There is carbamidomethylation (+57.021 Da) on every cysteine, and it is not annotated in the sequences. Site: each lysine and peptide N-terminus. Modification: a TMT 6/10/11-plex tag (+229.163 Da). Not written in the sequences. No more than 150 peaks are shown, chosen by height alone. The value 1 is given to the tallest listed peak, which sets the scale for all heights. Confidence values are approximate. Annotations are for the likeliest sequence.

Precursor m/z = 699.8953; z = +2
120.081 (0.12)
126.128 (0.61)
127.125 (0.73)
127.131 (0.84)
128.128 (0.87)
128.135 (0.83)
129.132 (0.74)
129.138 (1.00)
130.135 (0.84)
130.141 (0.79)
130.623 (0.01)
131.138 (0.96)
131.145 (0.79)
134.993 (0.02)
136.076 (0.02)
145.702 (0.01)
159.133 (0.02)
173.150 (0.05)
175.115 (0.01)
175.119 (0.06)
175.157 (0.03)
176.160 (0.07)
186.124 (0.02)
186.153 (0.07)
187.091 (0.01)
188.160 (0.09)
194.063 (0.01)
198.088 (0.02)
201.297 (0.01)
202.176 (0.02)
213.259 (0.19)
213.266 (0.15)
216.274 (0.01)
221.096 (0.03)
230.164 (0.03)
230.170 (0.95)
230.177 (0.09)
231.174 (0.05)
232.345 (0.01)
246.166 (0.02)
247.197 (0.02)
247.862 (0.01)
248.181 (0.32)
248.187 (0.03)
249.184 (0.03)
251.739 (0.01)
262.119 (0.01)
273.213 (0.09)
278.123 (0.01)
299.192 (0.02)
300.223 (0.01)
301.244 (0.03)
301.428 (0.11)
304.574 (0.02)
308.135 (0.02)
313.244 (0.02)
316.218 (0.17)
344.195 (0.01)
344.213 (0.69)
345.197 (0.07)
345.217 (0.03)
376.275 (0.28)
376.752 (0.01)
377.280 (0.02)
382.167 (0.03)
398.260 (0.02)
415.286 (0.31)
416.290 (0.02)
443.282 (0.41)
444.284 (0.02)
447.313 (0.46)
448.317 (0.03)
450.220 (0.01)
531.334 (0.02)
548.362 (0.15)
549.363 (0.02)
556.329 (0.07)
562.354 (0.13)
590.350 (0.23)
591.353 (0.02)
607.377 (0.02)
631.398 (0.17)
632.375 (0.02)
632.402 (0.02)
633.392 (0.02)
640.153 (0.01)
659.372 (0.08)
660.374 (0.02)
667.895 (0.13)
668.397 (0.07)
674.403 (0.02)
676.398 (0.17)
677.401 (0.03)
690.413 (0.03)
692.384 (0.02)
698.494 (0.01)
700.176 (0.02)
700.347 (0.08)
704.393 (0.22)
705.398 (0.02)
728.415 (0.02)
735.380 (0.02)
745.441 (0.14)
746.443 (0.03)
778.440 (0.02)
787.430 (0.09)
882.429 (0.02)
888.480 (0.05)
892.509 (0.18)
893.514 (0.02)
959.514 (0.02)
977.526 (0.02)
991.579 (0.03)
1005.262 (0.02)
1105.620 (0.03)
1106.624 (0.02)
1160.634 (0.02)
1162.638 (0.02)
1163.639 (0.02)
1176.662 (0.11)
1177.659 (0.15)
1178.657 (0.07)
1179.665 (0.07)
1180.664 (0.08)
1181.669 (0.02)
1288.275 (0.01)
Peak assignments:
376.275,y1
447.313,y2
548.362,y3
344.213,b1
443.282,b2
590.350,b3
704.393,b4
531.334,y3-NH3
631.398,y4-CH4SO
745.441,y5-CH4SO
892.509,y6-CH4SO
991.579,y7-CH4SO
787.430,b5-CH4SO
888.480,b6-CH4SO
959.514,b7-CH4SO
316.218,a1
415.286,a2
562.354,a3
676.398,a4
667.895,prec-CH4SO^2
120.081,imm. F
230.170,whole tag
126.128,reporter ion
127.125,reporter ion
127.131,reporter ion
128.128,reporter ion
128.135,reporter ion
129.132,reporter ion
129.138,reporter ion
130.135,reporter ion
130.141,reporter ion
131.138,reporter ion
131.145,reporter ion
231.174,whole tag+i
345.217,b1+i
377.280,y1+i
416.290,a2+i
444.284,b2+i
448.317,y2+i
549.363,y3+i
591.353,b3+i
632.402,y4-CH4SO+i
668.397,prec-CH4SO^2+i
677.401,a4+i
705.398,b4+i
746.443,y5-CH4SO+i
893.514,y6-CH4SO+i
Putative IDs:
* NVFNM(ox)TAK (confidence 0.99)
PTMs: oxidation on M5
Precursor mass error: +1.3 ppm
Share of listed intensity explained: 82%
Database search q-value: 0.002
From protein: Small ribosomal subunit protein uS5m (Mrps5, Q99N87)
Protein positions: 229-236
Taxon: Mus musculus
Precursor neutral mass: 1397.776 Da

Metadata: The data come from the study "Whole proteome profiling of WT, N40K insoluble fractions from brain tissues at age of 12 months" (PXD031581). Derived from Mus musculus. The sample: run type: fraction series; material: hippocampus; time: 12 months of age; extract: RIPA-insoluble fraction (8 M urea, 2% SDS); tmt mix: wild type and N40K transgenic; fraction: 32. Digestion was done with trypsin. Peptides were fragmented with HCD and the spectra were recorded on Q Exactive HF.